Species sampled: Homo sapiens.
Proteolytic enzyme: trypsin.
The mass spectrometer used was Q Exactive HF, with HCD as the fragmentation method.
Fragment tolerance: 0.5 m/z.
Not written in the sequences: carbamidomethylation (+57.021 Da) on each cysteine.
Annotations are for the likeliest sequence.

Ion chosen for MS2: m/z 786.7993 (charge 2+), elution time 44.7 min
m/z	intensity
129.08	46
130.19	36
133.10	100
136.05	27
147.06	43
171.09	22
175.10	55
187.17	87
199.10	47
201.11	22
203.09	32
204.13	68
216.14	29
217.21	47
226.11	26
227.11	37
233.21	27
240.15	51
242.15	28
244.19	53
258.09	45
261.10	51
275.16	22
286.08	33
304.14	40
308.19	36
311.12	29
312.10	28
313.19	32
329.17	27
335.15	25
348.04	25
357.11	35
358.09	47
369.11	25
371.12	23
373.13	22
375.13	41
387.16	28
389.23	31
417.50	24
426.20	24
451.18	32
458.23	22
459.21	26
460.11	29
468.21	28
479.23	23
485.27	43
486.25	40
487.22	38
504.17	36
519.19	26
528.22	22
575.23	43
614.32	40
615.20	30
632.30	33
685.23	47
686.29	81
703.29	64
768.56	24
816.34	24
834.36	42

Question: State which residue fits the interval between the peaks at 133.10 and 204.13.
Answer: The interval measures 71.03 and matches alanine (A), residue mass 71.04.

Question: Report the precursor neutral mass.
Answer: In daltons, 1571.584, from (m/z − 1.00728) × 2.

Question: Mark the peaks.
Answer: 133.10: y1+, 204.13: y2+, 335.15: y3+, 244.19: b2+, 375.13: b3+, 504.17: b4+, 632.30: b5+, 703.29: b6+, 834.36: b7+, 226.11: b2-H2O+, 227.11: b2-NH3+, 357.11: b3-H2O+, 358.09: b3-NH3+, 686.29: b6-NH3+, 816.34: b7-H2O+, 216.14: a2+

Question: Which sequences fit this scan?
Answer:
  QDMEQAMTSSEMAN: high

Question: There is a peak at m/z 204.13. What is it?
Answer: mz=204.13; ion=y2+; description=the last 2 residues (AN), charge 1+

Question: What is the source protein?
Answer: ADP-ribosylation factor-like protein 1 (ARL1, P40616), residues 128 to 141.